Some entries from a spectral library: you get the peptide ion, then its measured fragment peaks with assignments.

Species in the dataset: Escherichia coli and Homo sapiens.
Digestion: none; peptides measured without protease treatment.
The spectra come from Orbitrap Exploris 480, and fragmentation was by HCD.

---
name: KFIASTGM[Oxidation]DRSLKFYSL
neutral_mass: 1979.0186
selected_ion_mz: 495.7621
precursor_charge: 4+
mzs: [129.103, 120.081, 136.076, 389.256, 132.102, 460.293, 110.072, 666.835, 219.134, 173.129, 283.144, 233.166, 372.231, 717.364, 371.246, 634.836, 259.144, 197.165, 201.124, 155.118, 171.113, 251.103, 529.321, 153.103, 231.149, 547.329, 205.036, 261.160, 276.171, 483.244, 143.118, 543.770, 742.869, 181.134, 532.779, 159.077, 734.345, 804.402, 760.882, 685.359, 311.139, 657.363, 638.320, 778.377, 125.071, 761.374, 382.198, 159.093, 630.836, 143.082, 564.806, 223.108, 693.341, 443.274, 115.087, 740.405, 134.994, 606.318, 708.362, 157.134, 131.082, 582.307, 617.345, 458.279]
intensities: [999, 733, 627, 337, 318, 248, 236, 227, 203, 167, 145, 120, 119, 119, 115, 102, 102, 98, 96, 95, 93, 88, 86, 82, 73, 71, 71, 70, 67, 66, 66, 65, 65, 65, 64, 63, 62, 62, 60, 58, 58, 58, 57, 55, 55, 55, 53, 52, 51, 47, 46, 45, 44, 44, 44, 43, 43, 41, 40, 40, 40, 40, 40, 40]
ion: [null, "F immonium", "Y immonium", "b3+", "y1+", "b4+", null, "y11++", "y2+", null, "FY-CO internal", "FI-CO internal", "b3-NH3+", "y12++", "b3-H2O+", "y11-CH4SO++", "b2-NH3+", null, "y2-H2O+", null, null, "YS internal", "b5-H2O+", null, null, "b5+", null, "FI internal", "b2+", null, null, null, null, null, null, "AS internal", null, null, "y13++", "y12-CH4SO++", "FY internal", "y5+", "y10++", null, null, null, "y3+", null, null, null, "y9++", "YS-CO internal", null, null, null, null, null, null, "y12-H2O++", null, "AS-CO internal", null, null, null]
Estimated confidence: confident

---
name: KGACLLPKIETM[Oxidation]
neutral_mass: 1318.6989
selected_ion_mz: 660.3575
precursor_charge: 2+
mzs: [129.103, 734.377, 110.071, 586.340, 120.081, 136.076, 267.101, 166.053, 628.357, 215.140, 1053.613, 226.156, 651.348, 569.327, 670.380, 167.020, 847.461, 473.254, 924.581, 1191.612, 558.345, 646.327, 159.092, 716.366, 886.477, 240.135, 645.828, 134.994, 186.124, 183.150, 619.355, 141.103, 468.285, 185.092, 226.120, 579.296, 378.133, 925.548, 173.129, 201.124, 233.041, 450.272, 203.103, 632.352, 611.294, 811.492, 885.483, 345.160, 643.337, 700.422, 199.108, 115.087, 169.097, 445.261, 132.102, 187.144, 1127.617, 195.113, 577.838, 156.077, 906.573, 637.320, 812.480, 197.165]
intensities: [999, 367, 366, 287, 284, 283, 191, 159, 153, 139, 117, 114, 113, 102, 90, 87, 85, 84, 84, 83, 82, 81, 66, 65, 62, 62, 61, 57, 56, 54, 54, 53, 53, 52, 52, 50, 50, 50, 50, 49, 49, 47, 47, 46, 46, 45, 45, 44, 44, 42, 42, 42, 42, 41, 41, 40, 40, 40, 39, 39, 39, 38, 38, 38]
ion: [null, "y6+", null, "b6+", null, null, "y2+", "y1+", "parent-CH4SO++", null, "b10+", null, "parent-H2O++", "b11-NH3++", "y6-CH4SO+", null, "y7+", "b5+", "b9+", "y11+", "a6+", null, null, "y6-H2O+", null, "b3-NH3+", null, null, "b2+", null, null, null, "PKIE internal", null, null, null, "y3-H2O+", null, null, null, null, null, "y2-CH4SO+", null, null, "b8+", null, "GACL internal", null, null, null, null, "b2-NH3+", "a5+", null, null, "y11-CH4SO+", null, "b11++", null, null, "y5+", null, null]
Estimated confidence: confident